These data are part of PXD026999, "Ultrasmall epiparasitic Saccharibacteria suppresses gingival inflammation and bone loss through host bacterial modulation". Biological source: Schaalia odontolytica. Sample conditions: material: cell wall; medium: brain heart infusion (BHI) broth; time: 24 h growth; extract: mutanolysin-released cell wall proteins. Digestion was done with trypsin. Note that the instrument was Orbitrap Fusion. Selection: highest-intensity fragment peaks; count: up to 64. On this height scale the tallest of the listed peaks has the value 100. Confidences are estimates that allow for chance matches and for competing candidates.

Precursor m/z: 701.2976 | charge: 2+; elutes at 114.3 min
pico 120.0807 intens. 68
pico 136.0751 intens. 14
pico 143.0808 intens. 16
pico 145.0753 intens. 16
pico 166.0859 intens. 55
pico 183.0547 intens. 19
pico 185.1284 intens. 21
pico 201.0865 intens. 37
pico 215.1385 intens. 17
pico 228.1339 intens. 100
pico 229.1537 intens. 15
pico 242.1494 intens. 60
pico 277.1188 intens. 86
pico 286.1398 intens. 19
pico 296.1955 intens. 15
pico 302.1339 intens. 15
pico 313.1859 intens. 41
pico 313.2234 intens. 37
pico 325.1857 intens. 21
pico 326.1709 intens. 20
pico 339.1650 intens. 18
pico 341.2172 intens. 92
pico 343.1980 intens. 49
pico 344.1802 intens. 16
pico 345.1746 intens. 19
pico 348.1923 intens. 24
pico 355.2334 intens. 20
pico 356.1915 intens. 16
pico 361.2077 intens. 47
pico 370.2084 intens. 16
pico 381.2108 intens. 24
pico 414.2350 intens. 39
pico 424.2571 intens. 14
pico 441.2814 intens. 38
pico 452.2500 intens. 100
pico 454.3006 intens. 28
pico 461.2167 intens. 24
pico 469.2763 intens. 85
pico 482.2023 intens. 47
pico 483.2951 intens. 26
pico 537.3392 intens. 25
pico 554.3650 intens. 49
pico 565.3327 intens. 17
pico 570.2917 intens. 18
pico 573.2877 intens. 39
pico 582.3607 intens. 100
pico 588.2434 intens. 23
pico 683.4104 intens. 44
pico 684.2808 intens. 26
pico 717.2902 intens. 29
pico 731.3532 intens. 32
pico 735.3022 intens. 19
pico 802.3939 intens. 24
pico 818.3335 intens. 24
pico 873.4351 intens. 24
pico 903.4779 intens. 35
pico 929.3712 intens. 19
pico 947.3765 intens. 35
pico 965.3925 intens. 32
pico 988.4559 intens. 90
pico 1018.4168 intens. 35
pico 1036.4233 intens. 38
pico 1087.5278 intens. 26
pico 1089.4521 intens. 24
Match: SGMTGTAETEAAEF
Probability correct: 90%
Next best: n/a
Chemical formula: C57H88N14O25S
Theoretical neutral mass: 1400.5766 Da
Intensity explained: 21%
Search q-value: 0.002
From protein: Protein translocase subunit SecA (secA, A0A2X0UG52)
Location: 371-384
Taxon: Schaalia odontolytica
Precursor neutral mass: 1400.581 Da
Specificity: one end was not made by the enzyme
Residues whose order the peaks leave open: S1-E8, T9-E10, A12-E13
Matched peaks: imm F 120.08; y1 166.09; y2-H2O 277.12; internal-TAE 302.13; b7-H2O 588.24; b8-H2O 717.29; b8 735.30; b9-H2O 818.33; b10-H2O 947.38; b10 965.39; b11-H2O 1018.42; b11 1036.42; b12-H2O 1089.45